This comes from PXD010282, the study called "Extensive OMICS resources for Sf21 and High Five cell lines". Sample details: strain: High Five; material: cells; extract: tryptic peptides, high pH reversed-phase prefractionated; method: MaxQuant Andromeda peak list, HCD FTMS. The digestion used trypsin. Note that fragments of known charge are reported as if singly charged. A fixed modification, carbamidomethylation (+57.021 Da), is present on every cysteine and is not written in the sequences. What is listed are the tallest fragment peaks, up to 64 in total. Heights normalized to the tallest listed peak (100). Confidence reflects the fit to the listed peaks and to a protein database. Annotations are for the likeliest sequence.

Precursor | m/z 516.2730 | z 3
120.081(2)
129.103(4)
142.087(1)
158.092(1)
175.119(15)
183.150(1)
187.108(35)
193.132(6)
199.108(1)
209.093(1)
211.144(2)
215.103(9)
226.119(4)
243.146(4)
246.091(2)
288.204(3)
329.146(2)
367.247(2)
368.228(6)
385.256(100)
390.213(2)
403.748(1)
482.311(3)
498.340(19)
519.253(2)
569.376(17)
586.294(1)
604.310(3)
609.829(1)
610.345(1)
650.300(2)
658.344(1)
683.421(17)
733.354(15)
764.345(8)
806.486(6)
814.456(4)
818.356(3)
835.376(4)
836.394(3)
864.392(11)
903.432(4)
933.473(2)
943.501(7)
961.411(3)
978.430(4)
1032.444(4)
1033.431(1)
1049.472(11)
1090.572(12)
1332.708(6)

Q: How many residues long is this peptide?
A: 13 residues long.

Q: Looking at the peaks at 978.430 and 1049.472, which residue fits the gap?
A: The gap amounts to 71.042; the matching residue is alanine (A) at residue mass 71.037.

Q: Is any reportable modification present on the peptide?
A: No, nothing to report.

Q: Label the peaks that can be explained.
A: [(120.08, "immonium F"), (158.09, "y1-NH3"), (175.12, "y1"), (183.15, "internal IP-CO"), (187.11, "a2"), (193.13, "y3²⁺"), (211.14, "internal IP"), (215.10, "b2"), (243.15, "internal NK"), (246.09, "internal MN"), (288.20, "y2"), (329.15, "b3"), (367.25, "y3-H2O"), (368.23, "y3-NH3"), (385.26, "y3"), (390.21, "internal NKF"), (498.34, "y4"), (519.25, "internal NKFE"), (569.38, "y5"), (586.29, "b5-H2O"), (604.31, "b5"), (658.34, "y11-NH3²⁺"), (683.42, "y6"), (733.35, "b6"), (814.46, "y7"), (836.39, "a7"), (864.39, "b7"), (943.50, "y8"), (961.41, "b8-NH3"), (978.43, "b8"), (1032.44, "b9-NH3"), (1049.47, "b9"), (1090.57, "y9"), (1332.71, "y11")]

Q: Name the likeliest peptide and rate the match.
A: DVNKFEMNAIPLR, 0.99

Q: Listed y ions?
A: y1, y2, y3, y4, y5, y6, y7, y8, y9 and y11.

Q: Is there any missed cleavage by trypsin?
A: The count is 1, after K4.

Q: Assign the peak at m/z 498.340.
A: You are looking at y4 at m/z 498.340, which corresponds to the last 4 residues (IPLR), charge 1+.